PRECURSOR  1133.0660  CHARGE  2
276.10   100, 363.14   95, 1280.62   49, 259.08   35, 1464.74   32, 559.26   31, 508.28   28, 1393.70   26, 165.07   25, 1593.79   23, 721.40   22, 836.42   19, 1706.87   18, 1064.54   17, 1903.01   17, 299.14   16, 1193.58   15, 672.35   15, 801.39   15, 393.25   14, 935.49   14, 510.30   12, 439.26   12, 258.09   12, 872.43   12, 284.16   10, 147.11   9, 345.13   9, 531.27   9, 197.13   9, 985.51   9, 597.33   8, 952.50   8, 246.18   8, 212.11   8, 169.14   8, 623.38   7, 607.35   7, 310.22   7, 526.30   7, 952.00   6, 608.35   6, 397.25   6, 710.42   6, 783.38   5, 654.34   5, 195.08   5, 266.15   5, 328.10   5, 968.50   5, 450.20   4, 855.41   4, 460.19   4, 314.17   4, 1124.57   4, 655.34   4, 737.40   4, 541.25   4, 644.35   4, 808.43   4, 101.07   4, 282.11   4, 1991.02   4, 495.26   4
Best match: M[+15.9949]QSPVLEALSEEVDNVDFVK, firm, 99%
Matched intensity: 91%
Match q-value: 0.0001
Neutral mass: 2264.117 Da
Order taken from the database: M1-Q2
Interpreted peaks:
y1: 147.11
y2: 246.18
y3: 393.25
y4: 508.28
y5: 607.35
y6: 721.40
y7: 836.42
y8: 935.49
y9: 1064.54
y10: 1193.58
y11: 1280.62
y12: 1393.70
y13: 1464.74
y14: 1593.79
y15: 1706.87
y17: 1903.01
y17 2+: 952.00
b2: 276.10
b3: 363.14
b4: 460.19
b5: 559.26
b6: 672.35
b7: 801.39
b8: 872.43
b9: 985.51
b2-CH4SO: 212.11
b2-H2O: 258.09
b2-NH3: 259.08
b3-CH4SO: 299.14
b3-H2O: 345.13
b5-CH4SO: 495.26
b5-H2O: 541.25
b6-CH4SO: 608.35
b7-CH4SO: 737.40
b7-H2O: 783.38
b8-CH4SO: 808.43
b8-NH3: 855.41
a5: 531.27
a6: 644.35
int(PV-CO): 169.14
int(PV): 197.13
int(SPV-H2O): 266.15
int(SPV): 284.16
int(PVL): 310.22
int(LEA): 314.17
int(SPVL): 397.25
int(PVLE): 439.26
int(PVLEA): 510.30
int(PVLEAL): 623.38
immonium Q: 101.07
y17 2+ isotope: 952.50

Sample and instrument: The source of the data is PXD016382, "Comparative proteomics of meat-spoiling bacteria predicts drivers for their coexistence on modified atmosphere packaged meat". Experimental condition: material: bacterial cells; medium: meat simulation medium; time: exponential growth phase. Proteolytic enzyme: trypsin. Instrument used: Q Exactive HF-X. Fragmentation used: HCD.